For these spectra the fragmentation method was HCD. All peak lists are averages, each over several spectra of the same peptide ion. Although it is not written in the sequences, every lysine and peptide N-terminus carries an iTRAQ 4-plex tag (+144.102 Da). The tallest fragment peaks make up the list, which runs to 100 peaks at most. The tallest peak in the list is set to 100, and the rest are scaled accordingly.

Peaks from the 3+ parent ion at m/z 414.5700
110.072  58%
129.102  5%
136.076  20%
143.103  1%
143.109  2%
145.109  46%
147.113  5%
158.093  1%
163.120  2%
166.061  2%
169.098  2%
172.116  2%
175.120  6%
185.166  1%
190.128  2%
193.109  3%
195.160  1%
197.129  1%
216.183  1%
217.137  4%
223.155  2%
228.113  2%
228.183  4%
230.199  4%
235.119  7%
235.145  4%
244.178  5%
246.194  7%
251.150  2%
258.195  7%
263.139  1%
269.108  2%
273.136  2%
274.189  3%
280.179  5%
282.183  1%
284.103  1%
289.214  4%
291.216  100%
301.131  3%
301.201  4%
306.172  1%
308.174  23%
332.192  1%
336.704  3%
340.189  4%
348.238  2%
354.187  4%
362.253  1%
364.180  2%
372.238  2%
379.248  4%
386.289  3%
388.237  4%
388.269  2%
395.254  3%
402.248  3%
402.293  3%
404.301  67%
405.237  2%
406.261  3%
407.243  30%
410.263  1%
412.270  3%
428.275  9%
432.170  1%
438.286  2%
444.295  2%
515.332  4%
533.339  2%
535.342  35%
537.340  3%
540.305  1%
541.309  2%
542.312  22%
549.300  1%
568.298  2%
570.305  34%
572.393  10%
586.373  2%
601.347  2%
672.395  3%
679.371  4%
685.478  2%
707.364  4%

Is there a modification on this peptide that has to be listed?
Nope.

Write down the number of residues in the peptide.
7 residues long.

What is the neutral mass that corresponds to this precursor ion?
Mass (neutral) 1240.688 Da, computed as (m/z − 1.00728) × 3.

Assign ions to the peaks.
291.22 y1 +K; 404.30 y2 +I; 535.34 y3 +M; 672.40 y4 +H; 336.70 y4++; 308.17 b1 +Y; 407.24 b2 +V; 570.31 b3 +Y; 707.36 b4 +H; 354.19 b4++; 274.19 y1-NH3; 386.29 y2-H2O; 280.18 a1; 379.25 a2; 542.31 a3; 679.37 a4; 235.15 int(VY-CO); 263.14 int(VY); 269.11 int(HM); 273.14 int(YH-CO); 301.13 int(YH); 432.17 int(YHM); 110.07 imm(H); 136.08 imm(Y); 145.11 whole tag

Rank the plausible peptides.
YVYHMIK - 99%

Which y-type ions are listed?
y1, y2, y3 and y4.

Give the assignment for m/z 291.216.
m/z: 291.216 | Ion: y1 | Description: the last residue (K), charge 1+

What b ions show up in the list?
b1, b2, b3 and b4.